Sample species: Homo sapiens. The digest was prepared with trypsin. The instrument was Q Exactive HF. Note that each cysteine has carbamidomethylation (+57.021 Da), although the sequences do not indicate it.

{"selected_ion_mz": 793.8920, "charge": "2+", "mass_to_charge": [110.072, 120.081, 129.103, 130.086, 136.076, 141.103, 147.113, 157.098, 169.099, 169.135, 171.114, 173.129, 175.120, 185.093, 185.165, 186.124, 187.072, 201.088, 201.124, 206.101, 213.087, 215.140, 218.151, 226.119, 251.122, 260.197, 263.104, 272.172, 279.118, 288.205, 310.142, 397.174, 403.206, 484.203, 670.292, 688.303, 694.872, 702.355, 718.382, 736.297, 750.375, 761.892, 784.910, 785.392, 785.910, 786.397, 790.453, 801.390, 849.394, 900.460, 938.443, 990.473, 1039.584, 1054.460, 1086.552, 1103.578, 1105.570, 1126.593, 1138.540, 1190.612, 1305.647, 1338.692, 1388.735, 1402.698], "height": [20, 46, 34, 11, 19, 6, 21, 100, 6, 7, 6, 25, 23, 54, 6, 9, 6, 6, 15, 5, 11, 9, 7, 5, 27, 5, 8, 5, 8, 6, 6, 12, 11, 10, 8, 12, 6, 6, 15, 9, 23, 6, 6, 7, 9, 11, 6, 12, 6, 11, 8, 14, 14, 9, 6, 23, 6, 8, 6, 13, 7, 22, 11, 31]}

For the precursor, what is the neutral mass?
The expression (m/z − 1.00728) × 2 evaluates to 1585.769 Da.

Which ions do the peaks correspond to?
m/z 147.113: y1
m/z 218.151: y2
m/z 790.453: y7
m/z 1103.578: y10
m/z 1190.612: y11
m/z 1305.647: y12
m/z 1402.698: y13
m/z 750.375: y14²⁺
m/z 185.093: b2
m/z 397.174: b4
m/z 484.203: b5
m/z 129.103: y1-H2O
m/z 130.086: y1-NH3
m/z 201.124: y2-NH3
m/z 1039.584: y10-CH4SO
m/z 1086.552: y10-NH3
m/z 1338.692: y13-CH4SO
m/z 718.382: y14-CH4SO²⁺
m/z 157.098: a2
m/z 761.892: prec-CH4SO²⁺
m/z 310.142: int PPD

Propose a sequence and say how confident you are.
SPPDSPTDALM[Oxidation]QLAK, 99%

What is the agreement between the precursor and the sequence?
Theoretical m/z 793.8902; mass error +2.3 ppm.

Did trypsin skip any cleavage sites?
No.

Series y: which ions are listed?
y1, y2, y7, y10, y11, y12, y13 and y14.